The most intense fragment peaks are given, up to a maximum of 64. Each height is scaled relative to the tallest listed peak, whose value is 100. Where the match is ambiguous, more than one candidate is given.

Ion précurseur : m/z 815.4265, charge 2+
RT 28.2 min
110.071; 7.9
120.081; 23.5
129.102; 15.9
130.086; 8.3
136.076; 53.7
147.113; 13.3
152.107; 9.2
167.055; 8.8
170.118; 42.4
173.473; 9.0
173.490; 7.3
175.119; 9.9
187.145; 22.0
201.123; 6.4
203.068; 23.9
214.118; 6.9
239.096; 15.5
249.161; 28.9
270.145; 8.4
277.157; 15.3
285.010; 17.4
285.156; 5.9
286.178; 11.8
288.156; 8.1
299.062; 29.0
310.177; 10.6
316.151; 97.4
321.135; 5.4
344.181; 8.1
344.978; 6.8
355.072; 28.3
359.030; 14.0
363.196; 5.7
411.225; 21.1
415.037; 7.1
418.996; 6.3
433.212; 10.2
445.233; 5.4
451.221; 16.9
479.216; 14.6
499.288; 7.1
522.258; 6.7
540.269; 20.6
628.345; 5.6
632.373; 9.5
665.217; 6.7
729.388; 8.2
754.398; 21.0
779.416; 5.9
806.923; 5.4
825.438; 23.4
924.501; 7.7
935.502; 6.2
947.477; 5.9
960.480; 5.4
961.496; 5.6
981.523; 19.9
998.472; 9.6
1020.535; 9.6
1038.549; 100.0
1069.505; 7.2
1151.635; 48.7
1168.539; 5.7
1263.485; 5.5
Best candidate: SDLYIGGVAK[hydroxyisobutyryl]ETYK - probable
Modified residues: hydroxyisobutyrylation on K10; Molecular formula: C74H116N16O25; Precursor error: +5.3 ppm; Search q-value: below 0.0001; Species: Mus musculus; Precursor neutral mass: 1628.838 Da; Order not shown by the fragments: S1-D2
Fragment annotation: y1 at 147.11; y2 at 310.18; y3 at 411.23; y4 at 540.27; y5 at 754.40; y6 at 825.44; y7 at 924.50; y8 at 981.52; y9 at 1038.55; y10 at 1151.64; b2 at 203.07; b3 at 316.15; b4 at 479.22; y1-H2O at 129.10; y1-NH3 at 130.09; y4-H2O at 522.26; y9-H2O at 1020.54; a3 at 288.16; a4 at 451.22; int GGV at 214.12; int LY-CO at 249.16; int LY at 277.16; int GGVA at 285.16; int AK[hydroxyisobutyryl] at 286.18; int K[hydroxyisobutyryl]E at 344.18; int K[hydroxyisobutyryl]ET at 445.23; immonium Y at 136.08

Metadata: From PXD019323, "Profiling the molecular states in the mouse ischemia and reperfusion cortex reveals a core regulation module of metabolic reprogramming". The sample under study is from Mus musculus. The protease here was trypsin. Mass spectrometer Q Exactive Plus, fragmentation HCD.